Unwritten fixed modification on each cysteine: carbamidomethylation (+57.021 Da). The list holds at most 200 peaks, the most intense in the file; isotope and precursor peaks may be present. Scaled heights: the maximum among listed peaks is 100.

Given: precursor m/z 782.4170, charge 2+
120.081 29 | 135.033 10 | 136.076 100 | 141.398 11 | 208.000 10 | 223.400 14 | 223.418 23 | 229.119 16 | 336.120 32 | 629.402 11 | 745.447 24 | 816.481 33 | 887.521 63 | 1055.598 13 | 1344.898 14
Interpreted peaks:
745.447,y7
816.481,y8
887.521,y9
229.119,b2
336.120,internal-DYG
136.076,Imm-Y
Best hit: LDYGDLAAGIDSIIK (fairly confident)
Chemical formula: C70H114N16O24
Monoisotopic mass: 1562.8192 Da
Precursor error: +0.2 ppm
Explained intensity: 67%
Bonds covered: 4 of 14
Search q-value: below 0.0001
From protein: DNA double-strand break repair protein Mre11 (mre11, A0A060HH86)
Location: 254-268
Species: Nitrososphaera viennensis

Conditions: The analysed material came from Nitrososphaera viennensis EN76. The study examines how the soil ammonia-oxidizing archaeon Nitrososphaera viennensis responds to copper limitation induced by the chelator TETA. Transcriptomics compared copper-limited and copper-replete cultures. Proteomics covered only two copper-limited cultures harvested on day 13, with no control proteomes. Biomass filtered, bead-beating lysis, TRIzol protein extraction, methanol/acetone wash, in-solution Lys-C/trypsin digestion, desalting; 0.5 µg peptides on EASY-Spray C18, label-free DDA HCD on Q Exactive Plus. Recorded for this sample: strain: EN76; material: cells; treatment: copper limitation (TETA chelator); time: 13 days; extract: TRIzol protein extract. The protease here was trypsin. The measurements were made on Q Exactive Plus. Charge deconvolution was applied to those fragments whose charge was readable.